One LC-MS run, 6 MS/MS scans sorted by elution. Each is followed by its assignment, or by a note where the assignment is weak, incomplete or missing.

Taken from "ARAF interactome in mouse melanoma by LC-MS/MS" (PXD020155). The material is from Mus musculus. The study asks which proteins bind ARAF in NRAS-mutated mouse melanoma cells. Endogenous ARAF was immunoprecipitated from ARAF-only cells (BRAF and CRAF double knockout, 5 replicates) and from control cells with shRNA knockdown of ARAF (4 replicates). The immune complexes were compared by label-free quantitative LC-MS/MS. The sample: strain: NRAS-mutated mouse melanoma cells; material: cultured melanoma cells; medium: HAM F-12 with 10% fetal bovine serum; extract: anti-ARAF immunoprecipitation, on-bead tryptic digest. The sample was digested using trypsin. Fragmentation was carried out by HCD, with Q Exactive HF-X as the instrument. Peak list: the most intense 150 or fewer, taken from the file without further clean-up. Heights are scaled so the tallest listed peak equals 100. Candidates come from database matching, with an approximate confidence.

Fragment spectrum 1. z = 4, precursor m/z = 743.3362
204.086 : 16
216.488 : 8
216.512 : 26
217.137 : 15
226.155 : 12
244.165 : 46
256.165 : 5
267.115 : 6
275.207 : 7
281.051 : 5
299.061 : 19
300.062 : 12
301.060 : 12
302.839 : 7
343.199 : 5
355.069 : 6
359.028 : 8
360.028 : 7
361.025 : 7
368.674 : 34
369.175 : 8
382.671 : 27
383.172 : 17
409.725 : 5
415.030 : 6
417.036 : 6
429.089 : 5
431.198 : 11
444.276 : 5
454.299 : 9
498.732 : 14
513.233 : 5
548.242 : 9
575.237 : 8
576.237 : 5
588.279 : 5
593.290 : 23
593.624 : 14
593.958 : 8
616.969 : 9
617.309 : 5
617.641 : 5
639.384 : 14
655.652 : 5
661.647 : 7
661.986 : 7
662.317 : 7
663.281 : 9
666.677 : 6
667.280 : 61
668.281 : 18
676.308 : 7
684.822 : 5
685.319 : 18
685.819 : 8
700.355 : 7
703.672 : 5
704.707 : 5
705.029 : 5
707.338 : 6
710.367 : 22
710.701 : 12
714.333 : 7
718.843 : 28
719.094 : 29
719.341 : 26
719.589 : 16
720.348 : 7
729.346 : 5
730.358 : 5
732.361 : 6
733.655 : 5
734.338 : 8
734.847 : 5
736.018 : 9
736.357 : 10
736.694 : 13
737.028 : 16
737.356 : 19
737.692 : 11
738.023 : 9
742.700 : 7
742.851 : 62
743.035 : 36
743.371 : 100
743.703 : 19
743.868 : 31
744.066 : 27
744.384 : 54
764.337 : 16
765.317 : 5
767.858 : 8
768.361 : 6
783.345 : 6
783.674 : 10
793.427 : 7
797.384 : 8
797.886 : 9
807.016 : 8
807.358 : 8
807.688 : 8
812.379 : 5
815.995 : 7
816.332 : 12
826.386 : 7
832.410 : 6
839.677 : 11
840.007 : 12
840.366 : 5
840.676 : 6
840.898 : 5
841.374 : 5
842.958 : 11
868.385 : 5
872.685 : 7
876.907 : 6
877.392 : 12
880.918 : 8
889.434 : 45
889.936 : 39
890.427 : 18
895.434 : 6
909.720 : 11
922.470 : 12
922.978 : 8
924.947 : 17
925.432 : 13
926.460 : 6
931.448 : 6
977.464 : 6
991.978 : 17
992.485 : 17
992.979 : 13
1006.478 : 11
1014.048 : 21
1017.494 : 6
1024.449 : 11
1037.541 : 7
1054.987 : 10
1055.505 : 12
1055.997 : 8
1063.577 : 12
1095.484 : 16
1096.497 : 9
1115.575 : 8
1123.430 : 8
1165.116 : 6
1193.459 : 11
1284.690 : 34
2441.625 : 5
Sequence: YRDYS(ph)PPYAPSHQQYSSSHNAPLPK
Confidence in the match: almost certain
PTMs: phosphorylation on S5
Peak annotations: 244.17 (y2) | 454.30 (y4) | 639.38 (y6) | 1037.54 (y10) | 797.38 (y14++) | 840.90 (y15++) | 889.43 (y16++) | 593.29 (y16+++) | 924.95 (y17++) | 616.97 (y17+++) | 1006.48 (y18++) | 1054.99 (y19++) | 703.67 (y19+++) | 736.02 (y20+++) | 1193.46 (b9) | 816.00 (b20+++) | 839.68 (b21+++) | 909.72 (b23+++) | 226.16 (y2-H2O) | 880.92 (y16-NH3++) | 667.28 (b5-H3PO4) | 764.34 (b6-H3PO4) | 382.67 (b6-H3PO4++) | 431.20 (b7-H3PO4++) | 1024.45 (b8-H3PO4) | 1095.48 (b9-H3PO4) | 548.24 (b9-H3PO4++) | 718.84 (p-H3PO4++++) | 383.17 (b6-H3PO4++ isotope) | 593.62 (y16+++ isotope) | 593.96 (y16+++ 2nd isotope) | 617.31 (y17+++ isotope) | 617.64 (y17+++ 2nd isotope) | 668.28 (b5-H3PO4 isotope) | 719.09 (p-H3PO4++++ isotope) | 719.34 (p-H3PO4++++ 2nd isotope) | 719.59 (p-H3PO4++++ 3rd isotope) | 736.36 (y20+++ isotope) | 736.69 (y20+++ 2nd isotope) | 737.03 (y20+++ 3rd isotope) | 797.89 (y14++ isotope) | 816.33 (b20+++ isotope) | 840.01 (b21+++ isotope) | 889.94 (y16++ isotope) | 1096.50 (b9-H3PO4 isotope)

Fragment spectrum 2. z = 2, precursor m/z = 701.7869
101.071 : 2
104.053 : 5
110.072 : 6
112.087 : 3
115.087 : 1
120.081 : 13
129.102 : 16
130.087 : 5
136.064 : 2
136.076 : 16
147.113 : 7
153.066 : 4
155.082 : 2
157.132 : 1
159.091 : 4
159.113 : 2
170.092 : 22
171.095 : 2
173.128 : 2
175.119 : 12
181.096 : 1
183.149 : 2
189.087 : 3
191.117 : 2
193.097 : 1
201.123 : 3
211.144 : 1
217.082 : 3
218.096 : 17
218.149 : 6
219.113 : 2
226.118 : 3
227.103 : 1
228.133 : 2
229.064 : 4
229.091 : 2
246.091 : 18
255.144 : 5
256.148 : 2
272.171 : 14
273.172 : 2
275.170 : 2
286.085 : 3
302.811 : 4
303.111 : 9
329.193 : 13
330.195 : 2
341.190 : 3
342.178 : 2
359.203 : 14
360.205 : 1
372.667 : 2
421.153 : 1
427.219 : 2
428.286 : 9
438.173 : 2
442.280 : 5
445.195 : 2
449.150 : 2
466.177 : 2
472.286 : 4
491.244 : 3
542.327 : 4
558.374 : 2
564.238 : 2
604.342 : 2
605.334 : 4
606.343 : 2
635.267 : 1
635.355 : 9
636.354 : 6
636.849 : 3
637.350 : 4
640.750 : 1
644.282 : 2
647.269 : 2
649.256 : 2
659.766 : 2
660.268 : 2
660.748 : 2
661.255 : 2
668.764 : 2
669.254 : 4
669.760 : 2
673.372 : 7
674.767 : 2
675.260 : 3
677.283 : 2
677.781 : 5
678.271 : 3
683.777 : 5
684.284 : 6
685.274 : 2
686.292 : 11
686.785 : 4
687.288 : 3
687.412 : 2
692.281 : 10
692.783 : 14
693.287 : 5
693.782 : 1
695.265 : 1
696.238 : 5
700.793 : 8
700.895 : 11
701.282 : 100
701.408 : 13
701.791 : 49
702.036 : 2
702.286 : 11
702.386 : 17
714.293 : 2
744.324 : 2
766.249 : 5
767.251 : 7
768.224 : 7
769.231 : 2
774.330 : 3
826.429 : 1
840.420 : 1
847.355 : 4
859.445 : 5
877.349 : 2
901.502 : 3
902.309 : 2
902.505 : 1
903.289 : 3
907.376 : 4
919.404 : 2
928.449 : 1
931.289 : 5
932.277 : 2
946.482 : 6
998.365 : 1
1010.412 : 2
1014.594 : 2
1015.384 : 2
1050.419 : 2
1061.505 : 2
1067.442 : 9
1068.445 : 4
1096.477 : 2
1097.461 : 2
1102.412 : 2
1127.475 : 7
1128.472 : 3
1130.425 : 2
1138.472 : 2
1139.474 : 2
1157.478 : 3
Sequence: NMGYYDYISPR plus an aluminium ion in place of three protons (+23.958 Da), site not determined
Confidence in the match: highly likely
Peak annotations: 175.12 (y1) | 272.17 (y2) | 359.20 (y3) | 472.29 (y4) | 635.36 (y5) | 774.33 (y6) | 1157.48 (y9) | 246.09 (b2) | 303.11 (b3) | 466.18 (b4) | 768.22 (b6) | 931.29 (b7) | 255.14 (y2-NH3) | 341.19 (y3-H2O) | 342.18 (y3-NH3) | 1139.47 (y9-H2O) | 229.06 (b2-NH3) | 286.09 (b3-NH3) | 449.15 (b4-NH3) | 218.10 (a2) | 903.29 (a7) | 692.78 (p-H2O++) | 701.79 (p++) | 104.05 (imm M) | 112.09 (imm R-NH3) | 136.08 (imm Y) | 256.15 (y2-NH3 isotope) | 273.17 (y2 isotope) | 360.21 (y3 isotope) | 636.35 (y5 isotope) | 693.29 (p-H2O++ isotope) | 769.23 (b6 isotope)

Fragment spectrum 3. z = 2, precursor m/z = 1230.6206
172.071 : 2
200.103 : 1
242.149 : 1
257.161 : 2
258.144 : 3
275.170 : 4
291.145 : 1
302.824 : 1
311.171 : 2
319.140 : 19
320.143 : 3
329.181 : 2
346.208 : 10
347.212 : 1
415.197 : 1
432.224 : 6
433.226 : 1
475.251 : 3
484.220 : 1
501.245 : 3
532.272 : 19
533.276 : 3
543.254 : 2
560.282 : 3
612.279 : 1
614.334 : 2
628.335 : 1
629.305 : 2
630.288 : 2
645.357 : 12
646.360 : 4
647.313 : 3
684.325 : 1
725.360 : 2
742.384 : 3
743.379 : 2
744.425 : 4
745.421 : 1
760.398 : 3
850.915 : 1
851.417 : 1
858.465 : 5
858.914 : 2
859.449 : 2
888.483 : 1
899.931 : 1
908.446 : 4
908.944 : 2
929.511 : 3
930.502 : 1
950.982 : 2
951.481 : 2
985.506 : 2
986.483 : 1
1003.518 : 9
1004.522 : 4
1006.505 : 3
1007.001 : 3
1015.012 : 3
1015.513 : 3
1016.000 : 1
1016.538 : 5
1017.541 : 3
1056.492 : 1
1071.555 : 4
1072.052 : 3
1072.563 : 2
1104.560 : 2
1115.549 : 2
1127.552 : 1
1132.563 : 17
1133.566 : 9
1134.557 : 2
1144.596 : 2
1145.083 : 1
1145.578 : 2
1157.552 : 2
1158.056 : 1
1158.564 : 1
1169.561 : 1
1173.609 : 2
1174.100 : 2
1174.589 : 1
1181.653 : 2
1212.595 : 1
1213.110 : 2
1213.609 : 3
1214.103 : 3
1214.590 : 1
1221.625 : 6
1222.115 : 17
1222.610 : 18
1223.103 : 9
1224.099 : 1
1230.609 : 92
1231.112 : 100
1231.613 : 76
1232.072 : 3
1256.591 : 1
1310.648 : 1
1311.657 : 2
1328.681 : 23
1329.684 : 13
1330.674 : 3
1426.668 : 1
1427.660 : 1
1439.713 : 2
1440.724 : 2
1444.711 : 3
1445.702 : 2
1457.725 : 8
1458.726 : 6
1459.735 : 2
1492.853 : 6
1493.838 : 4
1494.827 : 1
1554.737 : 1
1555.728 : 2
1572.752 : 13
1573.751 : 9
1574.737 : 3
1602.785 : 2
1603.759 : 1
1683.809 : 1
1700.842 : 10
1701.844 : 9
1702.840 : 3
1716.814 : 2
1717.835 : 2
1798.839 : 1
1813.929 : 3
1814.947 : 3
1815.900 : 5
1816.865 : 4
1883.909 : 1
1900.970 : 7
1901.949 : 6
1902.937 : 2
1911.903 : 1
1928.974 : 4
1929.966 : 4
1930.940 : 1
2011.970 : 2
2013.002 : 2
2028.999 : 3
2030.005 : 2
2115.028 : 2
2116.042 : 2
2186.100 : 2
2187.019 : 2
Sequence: unknown

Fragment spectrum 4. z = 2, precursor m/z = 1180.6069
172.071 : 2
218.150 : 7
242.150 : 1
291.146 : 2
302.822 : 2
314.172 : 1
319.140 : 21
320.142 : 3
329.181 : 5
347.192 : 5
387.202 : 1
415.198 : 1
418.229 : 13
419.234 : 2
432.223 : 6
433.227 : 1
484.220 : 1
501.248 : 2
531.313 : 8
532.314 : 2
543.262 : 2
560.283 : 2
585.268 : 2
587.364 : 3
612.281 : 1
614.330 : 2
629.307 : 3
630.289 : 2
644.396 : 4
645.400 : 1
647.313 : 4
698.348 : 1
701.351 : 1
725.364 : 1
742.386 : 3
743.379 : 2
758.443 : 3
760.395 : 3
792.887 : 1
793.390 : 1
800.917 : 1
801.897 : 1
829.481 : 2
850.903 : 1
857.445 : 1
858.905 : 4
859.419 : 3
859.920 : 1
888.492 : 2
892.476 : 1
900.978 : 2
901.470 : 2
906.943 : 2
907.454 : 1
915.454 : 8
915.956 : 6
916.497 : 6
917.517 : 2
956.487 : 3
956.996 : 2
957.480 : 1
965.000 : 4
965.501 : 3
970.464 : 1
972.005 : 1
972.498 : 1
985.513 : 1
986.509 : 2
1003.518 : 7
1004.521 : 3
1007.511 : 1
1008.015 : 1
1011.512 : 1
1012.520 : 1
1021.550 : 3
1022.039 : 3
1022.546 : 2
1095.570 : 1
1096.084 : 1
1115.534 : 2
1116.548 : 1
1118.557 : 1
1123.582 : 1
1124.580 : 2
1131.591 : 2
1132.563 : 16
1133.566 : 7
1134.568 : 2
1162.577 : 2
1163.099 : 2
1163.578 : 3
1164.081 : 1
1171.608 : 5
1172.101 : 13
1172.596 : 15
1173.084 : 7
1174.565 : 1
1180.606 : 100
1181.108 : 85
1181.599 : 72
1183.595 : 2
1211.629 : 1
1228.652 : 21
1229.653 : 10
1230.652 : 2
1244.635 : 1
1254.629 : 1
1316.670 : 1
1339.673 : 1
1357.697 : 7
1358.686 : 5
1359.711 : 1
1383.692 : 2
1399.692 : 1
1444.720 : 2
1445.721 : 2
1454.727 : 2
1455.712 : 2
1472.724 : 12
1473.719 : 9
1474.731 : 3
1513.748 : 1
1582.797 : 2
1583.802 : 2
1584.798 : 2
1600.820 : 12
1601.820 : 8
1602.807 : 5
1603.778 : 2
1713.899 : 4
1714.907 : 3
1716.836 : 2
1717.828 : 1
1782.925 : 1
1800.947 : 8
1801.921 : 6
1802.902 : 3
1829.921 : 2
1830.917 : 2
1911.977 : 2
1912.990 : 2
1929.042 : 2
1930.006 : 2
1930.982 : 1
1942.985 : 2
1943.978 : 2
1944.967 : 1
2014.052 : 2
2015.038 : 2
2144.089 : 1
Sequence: unknown

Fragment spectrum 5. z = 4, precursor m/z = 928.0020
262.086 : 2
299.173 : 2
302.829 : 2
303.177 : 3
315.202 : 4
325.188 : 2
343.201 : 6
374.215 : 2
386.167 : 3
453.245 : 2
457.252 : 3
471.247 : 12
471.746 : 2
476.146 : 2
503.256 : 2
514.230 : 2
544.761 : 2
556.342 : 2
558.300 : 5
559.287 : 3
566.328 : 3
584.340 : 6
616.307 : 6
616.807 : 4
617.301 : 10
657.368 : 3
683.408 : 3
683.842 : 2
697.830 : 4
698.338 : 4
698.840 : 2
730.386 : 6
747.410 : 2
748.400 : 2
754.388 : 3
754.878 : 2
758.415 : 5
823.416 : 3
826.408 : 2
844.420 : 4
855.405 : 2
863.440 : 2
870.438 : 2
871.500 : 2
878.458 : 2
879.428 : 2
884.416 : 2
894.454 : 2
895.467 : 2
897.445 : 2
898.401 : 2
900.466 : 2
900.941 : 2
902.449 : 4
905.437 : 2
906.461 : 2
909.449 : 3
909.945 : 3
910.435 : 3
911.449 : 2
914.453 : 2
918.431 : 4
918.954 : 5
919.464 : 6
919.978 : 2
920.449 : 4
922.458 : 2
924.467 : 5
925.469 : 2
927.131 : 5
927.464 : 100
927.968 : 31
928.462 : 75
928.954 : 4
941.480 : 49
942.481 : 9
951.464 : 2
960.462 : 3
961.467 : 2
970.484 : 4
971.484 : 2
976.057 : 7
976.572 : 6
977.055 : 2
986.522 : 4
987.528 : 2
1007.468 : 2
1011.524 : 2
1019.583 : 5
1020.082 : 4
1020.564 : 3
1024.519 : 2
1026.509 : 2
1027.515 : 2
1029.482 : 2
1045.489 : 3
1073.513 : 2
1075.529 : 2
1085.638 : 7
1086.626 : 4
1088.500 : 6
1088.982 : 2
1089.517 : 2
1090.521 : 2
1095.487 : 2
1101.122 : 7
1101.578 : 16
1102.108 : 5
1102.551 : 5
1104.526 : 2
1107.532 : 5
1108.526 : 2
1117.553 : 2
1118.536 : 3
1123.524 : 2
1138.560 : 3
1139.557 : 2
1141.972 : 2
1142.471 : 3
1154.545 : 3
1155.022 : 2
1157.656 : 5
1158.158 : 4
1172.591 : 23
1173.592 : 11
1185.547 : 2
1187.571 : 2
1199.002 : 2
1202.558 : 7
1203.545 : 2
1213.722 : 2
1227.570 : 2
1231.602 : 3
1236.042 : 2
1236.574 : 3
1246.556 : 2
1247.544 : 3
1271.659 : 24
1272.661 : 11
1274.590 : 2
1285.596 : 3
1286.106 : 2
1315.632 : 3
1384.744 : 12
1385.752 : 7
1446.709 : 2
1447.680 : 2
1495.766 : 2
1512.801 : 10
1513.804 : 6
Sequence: MHTRSPIFFNYLYSPVEVEALKPNVNVSSLKK isolated at M+1
Confidence in the match: highly likely
PTMs: none
Peak annotations: 1085.64 (y10) | 1213.72 (y11) | 976.06 (y18++) | 1019.58 (y19++) | 1101.12 (y20++) | 1157.66 (y21++) | 823.42 (b7) | 970.48 (b8) | 1117.55 (b9) | 559.29 (b9++) | 1231.60 (b10) | 616.31 (b10++) | 697.83 (b11++) | 754.39 (b12++) | 503.26 (b12+++) | 879.43 (b14++) | 870.44 (b14-H2O++) | 918.95 (b15-H2O++) | 616.81 (b10++ isotope) | 698.34 (b11++ isotope) | 698.84 (b11++ 2nd isotope) | 919.46 (b15-H2O++ isotope) | 971.48 (b8 isotope) | 1020.08 (y19++ isotope) | 1158.16 (y21++ isotope)

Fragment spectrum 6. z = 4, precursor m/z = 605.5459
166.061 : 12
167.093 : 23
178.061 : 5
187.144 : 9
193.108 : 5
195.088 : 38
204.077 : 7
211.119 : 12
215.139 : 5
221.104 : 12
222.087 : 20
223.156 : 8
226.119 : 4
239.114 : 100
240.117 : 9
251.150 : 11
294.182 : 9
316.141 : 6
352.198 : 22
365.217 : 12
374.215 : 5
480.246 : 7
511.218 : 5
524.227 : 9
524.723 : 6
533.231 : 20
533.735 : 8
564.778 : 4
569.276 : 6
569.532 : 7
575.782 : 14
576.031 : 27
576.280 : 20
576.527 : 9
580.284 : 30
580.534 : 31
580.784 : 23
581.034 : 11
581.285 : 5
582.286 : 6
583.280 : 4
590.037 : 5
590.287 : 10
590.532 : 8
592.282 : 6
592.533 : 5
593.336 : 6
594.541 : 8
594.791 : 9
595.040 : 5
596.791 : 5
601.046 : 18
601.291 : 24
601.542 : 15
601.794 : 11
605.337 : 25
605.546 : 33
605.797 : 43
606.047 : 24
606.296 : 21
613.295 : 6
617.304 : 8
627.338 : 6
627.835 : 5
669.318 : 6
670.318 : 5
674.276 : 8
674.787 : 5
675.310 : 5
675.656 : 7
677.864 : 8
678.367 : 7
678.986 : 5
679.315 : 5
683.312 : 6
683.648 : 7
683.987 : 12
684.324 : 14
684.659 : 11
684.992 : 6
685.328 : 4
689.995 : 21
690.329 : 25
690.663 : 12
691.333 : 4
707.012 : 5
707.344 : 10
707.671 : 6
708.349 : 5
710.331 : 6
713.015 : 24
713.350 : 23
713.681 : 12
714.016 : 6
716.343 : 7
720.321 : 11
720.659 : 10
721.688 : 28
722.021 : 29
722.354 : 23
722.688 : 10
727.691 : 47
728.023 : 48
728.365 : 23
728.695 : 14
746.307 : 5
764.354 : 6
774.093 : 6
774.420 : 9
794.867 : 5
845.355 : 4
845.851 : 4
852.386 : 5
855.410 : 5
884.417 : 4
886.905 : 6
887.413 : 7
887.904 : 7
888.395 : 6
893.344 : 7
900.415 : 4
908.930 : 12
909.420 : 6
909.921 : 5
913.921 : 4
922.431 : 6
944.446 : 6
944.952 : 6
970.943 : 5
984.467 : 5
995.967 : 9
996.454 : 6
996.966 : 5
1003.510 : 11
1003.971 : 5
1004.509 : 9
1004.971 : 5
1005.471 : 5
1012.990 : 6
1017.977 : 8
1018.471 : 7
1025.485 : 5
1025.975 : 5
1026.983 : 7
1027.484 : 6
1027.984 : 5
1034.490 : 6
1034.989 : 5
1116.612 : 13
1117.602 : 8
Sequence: THLTELQRFLDTAFDLDAFK and a calcium ion in place of two protons (+37.947 Da), position not fixed by the fragments
Confidence in the match: about even
Peak annotations: 294.18 (y2) | 365.22 (y3) | 480.25 (y4) | 593.34 (y5) | 746.31 (y6) | 533.23 (y9++) | 613.30 (y15+++) | 1034.49 (y17++) | 690.00 (y17+++) | 727.69 (y18+++) | 580.28 (y19++++) | 239.11 (b2) | 352.20 (b3) | 582.29 (b5) | 677.86 (b11++) | 913.92 (b15++) | 524.23 (y9-H2O++) | 1025.49 (y17-H2O++) | 221.10 (b2-H2O) | 211.12 (a2) | 601.05 (p-H2O++++) | 601.29 (p-NH3++++) | 605.55 (p++++) | 240.12 (b2 isotope) | 524.72 (y9-H2O++ isotope) | 533.74 (y9++ isotope) | 580.53 (y19++++ isotope) | 580.78 (y19++++ 2nd isotope) | 581.03 (y19++++ 3rd isotope) | 601.54 (p-NH3++++ isotope) | 601.79 (p-NH3++++ 2nd isotope) | 605.80 (p++++ isotope) | 606.05 (p++++ 2nd isotope) | 606.30 (p++++ 3rd isotope) | 678.37 (b11++ isotope) | 690.33 (y17+++ isotope) | 690.66 (y17+++ 2nd isotope) | 728.02 (y18+++ isotope) | 1034.99 (y17++ isotope)